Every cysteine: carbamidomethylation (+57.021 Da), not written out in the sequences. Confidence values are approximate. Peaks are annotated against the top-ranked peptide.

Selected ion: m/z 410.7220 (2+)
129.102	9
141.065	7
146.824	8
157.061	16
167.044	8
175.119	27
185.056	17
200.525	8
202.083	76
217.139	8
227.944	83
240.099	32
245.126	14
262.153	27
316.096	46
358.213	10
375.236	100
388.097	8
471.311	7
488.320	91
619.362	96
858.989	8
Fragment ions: 175.119: y1 +R, 262.153: y2 +S, 375.236: y3 +L, 488.320: y4 +L, 619.362: y5 +M, 202.083: b2 +SN, 245.126: y2-NH3, 358.213: y3-NH3, 185.056: b2-NH3, 316.096: b3-NH3
Top candidate: SNMLLSR
ID confidence: 99%
Calculated mass: 819.4273 Da | Stretches of unproven order: S1-N2

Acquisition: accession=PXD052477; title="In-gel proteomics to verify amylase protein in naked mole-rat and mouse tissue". Species listed for the study: Mus musculus and Heterocephalus glaber. The sample: extract: in-gel tryptic digest. Digested with trypsin. The instrument in this experiment was Orbitrap Exploris 480; ions were fragmented by HCD.